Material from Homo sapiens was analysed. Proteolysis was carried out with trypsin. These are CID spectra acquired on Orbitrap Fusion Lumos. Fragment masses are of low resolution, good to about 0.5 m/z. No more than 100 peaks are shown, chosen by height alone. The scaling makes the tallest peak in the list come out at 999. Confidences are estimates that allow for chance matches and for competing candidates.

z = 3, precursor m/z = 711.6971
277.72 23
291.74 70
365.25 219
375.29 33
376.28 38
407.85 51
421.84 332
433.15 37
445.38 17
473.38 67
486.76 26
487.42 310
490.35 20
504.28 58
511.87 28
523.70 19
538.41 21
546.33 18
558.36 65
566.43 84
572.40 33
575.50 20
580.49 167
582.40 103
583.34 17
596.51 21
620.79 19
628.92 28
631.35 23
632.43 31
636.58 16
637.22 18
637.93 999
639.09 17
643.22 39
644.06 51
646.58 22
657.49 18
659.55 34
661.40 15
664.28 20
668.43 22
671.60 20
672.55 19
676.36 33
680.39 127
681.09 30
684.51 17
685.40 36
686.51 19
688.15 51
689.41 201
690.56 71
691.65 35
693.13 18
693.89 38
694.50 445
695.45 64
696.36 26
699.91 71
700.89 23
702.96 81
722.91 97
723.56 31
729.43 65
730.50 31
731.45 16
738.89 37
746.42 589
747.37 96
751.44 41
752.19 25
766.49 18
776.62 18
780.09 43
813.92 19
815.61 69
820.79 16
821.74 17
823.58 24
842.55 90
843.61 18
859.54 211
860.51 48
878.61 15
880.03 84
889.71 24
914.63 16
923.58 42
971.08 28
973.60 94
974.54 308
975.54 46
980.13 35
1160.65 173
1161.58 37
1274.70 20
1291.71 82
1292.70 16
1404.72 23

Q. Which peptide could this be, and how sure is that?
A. {"[TMT6plex]-NTHFLMWDIGGQESLR": 0.99}

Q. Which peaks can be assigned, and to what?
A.
b3^2	291.74
b4^2	365.25
y3	375.29
b5^2	421.84
b6^2	487.42
y4	504.28
b7^2	580.49
b3	582.40
b3 iso1	583.34
b8-18^2	628.92
y5	632.43
b8^2	637.93
y11^2	646.58
y6	689.41
y6 iso1	690.56
b9^2	694.50
y12^2	702.96
b10^2	722.91
y7	746.42
y7 iso1	747.37
b11^2	751.44
b12^2	815.61
b5	842.55
b5 iso1	843.61
y8	859.54
y8 iso1	860.51
b13^2	880.03
b14^2	923.58
b6	973.60
y9	974.54
y9 iso1	975.54
b15^2	980.13
y10	1160.65
y10 iso1	1161.58
b8	1274.70
y11	1291.71
y11 iso1	1292.70
y12	1404.72

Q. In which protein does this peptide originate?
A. ADP-ribosylation factor-like protein 5B (ARL5B, Q96KC2), residues 59 to 74.